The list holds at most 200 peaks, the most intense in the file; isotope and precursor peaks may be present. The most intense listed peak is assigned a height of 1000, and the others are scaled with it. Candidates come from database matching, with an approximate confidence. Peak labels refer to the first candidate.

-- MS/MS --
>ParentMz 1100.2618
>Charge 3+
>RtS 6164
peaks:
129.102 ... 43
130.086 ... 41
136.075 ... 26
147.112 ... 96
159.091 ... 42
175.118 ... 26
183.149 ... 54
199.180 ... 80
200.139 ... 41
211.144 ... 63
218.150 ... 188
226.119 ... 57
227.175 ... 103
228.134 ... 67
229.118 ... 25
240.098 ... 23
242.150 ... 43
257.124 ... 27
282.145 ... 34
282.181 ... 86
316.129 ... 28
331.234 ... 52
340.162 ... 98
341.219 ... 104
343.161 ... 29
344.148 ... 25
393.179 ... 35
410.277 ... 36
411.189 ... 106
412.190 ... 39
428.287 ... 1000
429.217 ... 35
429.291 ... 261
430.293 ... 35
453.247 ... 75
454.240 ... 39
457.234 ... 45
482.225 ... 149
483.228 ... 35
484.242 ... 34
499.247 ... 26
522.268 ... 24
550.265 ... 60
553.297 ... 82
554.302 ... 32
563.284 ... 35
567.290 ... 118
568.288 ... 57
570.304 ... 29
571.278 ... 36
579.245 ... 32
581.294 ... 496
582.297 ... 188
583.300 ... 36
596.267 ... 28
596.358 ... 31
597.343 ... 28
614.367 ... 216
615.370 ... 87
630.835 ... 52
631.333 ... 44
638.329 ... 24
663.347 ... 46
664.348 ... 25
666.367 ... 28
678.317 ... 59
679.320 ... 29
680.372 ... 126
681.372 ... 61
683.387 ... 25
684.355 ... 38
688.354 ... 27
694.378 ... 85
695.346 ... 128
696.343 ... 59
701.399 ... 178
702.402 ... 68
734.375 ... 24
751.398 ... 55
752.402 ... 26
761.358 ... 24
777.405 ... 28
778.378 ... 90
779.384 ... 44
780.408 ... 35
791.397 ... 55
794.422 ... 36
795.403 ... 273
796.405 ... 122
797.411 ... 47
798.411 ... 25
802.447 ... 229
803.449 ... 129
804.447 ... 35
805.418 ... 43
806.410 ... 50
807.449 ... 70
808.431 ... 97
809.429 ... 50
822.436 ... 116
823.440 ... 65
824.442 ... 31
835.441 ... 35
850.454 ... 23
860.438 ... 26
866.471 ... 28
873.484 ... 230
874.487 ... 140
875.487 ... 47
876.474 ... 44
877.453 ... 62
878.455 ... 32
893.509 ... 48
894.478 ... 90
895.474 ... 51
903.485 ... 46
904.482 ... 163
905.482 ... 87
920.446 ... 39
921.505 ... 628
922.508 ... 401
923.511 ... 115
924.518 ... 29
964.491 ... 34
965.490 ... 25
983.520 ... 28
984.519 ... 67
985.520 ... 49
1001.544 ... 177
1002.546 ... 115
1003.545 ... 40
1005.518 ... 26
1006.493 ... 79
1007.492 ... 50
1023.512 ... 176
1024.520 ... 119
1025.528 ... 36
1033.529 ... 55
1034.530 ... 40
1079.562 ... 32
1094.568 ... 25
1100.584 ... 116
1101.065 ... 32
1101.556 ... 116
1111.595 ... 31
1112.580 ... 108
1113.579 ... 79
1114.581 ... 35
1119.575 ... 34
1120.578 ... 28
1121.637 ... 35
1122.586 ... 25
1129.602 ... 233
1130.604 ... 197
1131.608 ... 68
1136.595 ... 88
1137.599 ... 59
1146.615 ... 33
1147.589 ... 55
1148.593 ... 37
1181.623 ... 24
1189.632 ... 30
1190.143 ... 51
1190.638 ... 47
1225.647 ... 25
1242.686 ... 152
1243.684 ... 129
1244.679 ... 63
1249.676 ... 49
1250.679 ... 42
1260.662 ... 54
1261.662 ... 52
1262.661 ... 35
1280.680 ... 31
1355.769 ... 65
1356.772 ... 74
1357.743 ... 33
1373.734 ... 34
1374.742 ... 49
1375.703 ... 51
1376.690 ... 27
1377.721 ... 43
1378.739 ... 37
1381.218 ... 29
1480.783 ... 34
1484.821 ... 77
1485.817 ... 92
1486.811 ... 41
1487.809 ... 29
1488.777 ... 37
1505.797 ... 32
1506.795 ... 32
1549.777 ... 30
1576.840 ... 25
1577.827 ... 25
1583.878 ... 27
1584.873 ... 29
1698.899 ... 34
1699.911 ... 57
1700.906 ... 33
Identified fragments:
  147.11 y1 +K
  218.15 y2 +A
  331.23 y3 +L
  428.29 y4 +P
  614.37 y5 +W
  701.40 y6 +S
  802.45 y7 +T
  873.48 y8 +A
  1001.54 y9 +Q
  1129.60 y10 +Q
  1242.69 y11 +L
  1355.77 y12 +L
  1484.82 y13 +E
  1583.88 y14 +V
  1698.90 y15 +D
  1189.63 y21²⁺
  227.18 b2 +IL
  341.22 b3 +N
  751.40 b7
  822.44 b8 +A
  921.51 b9 +V
  1146.62 b11 +PQ
  1260.66 b12 +N
  1373.73 b13 +L
  129.10 y1-H2O
  130.09 y1-NH3
  200.14 y2-H2O
  410.28 y4-H2O
  597.34 y5-NH3
  683.39 y6-H2O
  984.52 y9-NH3
  1111.60 y10-H2O
  1112.58 y10-NH3
  734.38 b7-NH3
  904.48 b9-NH3
  199.18 a2
  893.51 a9
  183.15 internal PL-CO
  211.14 internal PL
  226.12 internal PQ
  228.13 internal LN
  229.12 internal LD
  242.15 internal LQ
  257.12 internal QQ
  282.15 internal PPS
  282.18 internal PLA
  340.16 internal PQN
  343.16 internal NLD
  344.15 internal DVE
  411.19 internal PPSE
  453.25 internal PQNL
  482.23 internal PPSEA
  484.24 internal PSEAV
  567.29 internal PQNLN
  581.29 internal PPSEAV
  680.37 internal PQNLNL
  159.09 W immonium
  412.19 internal PPSE+i
  429.29 y4+i
  430.29 y4+2i
  483.23 internal PPSEA+i
  582.30 internal PPSEAV+i
  583.30 internal PPSEAV+2i
  615.37 y5+i
  681.37 internal PQNLNL+i
  702.40 y6+i
  752.40 b7+i
  803.45 y7+i
  804.45 y7+2i
  823.44 b8+i
  824.44 b8+2i
  874.49 y8+i
  875.49 y8+2i
  905.48 b9-NH3+i
  922.51 b9+i
  923.51 b9+2i
  924.52 b9+3i
  985.52 y9-NH3+i
  1002.55 y9+i
  1003.55 y9+2i
  1113.58 y10-NH3+i
  1114.58 y10-NH3+2i
  1130.60 y10+i
  1131.61 y10+2i
  1190.14 y21²⁺+i
  1190.64 y21²⁺+2i
  1243.68 y11+i
  1244.68 y11+2i
  1261.66 b12+i
  1262.66 b12+2i
  1356.77 y12+i
  1374.74 b13+i
  1485.82 y13+i
  1486.81 y13+2i
  1487.81 y13+3i
  1584.87 y14+i
  1699.91 y15+i
  1700.91 y15+2i
Leading candidate: ILNPPSEAVPQNLNLDVELLQQATSWPLAK
Match confidence: 99%
Not ruled out: none close
Modified residues: none | Monoisotopic mass: 3297.7609 Da | Intensity explained: 67% | Backbone bonds with an ion: 23 of 29 | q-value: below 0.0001 | Protein match: BPI fold-containing family A member 2 (Bpifa2, P07743) | Taxon: Mus musculus | Precursor neutral mass: 3297.764 Da

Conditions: Organism: Mus musculus. The sample: material: lacrimal gland; strain: NOR/LtJ (NOD-derived); health: Sjögren's disease model (dry eye); time: 38 weeks of age; extract: urea lysate, S-Trap tryptic digest. Proteins were cut into peptides with trypsin. Instrument used: Orbitrap Fusion ETD. Fragmentation used: HCD.